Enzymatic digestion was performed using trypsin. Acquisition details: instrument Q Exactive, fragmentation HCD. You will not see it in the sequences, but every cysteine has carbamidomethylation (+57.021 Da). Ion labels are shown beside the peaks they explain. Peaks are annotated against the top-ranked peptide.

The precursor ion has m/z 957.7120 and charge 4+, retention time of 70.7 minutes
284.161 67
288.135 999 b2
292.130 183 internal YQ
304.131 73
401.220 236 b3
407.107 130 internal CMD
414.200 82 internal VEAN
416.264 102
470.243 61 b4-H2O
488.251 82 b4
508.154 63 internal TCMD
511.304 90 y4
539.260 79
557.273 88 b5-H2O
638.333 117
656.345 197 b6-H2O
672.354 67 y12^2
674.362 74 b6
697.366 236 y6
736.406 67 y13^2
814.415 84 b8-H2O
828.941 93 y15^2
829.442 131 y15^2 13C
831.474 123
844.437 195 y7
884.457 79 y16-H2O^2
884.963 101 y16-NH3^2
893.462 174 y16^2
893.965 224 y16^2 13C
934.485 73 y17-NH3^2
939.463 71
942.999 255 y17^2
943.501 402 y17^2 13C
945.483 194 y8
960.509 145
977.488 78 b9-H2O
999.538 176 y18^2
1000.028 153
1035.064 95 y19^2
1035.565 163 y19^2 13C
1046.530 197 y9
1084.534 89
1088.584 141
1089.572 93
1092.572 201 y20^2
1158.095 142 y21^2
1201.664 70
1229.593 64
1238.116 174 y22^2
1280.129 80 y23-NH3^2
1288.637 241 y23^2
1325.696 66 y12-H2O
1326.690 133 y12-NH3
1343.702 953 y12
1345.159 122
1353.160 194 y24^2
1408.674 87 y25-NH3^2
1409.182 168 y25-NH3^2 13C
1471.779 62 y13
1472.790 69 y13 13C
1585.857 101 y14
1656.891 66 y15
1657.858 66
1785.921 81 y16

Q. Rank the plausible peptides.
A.
1. TWLSSVGTYQETCMDALVEANKPSLTTFGENHLK (near certain)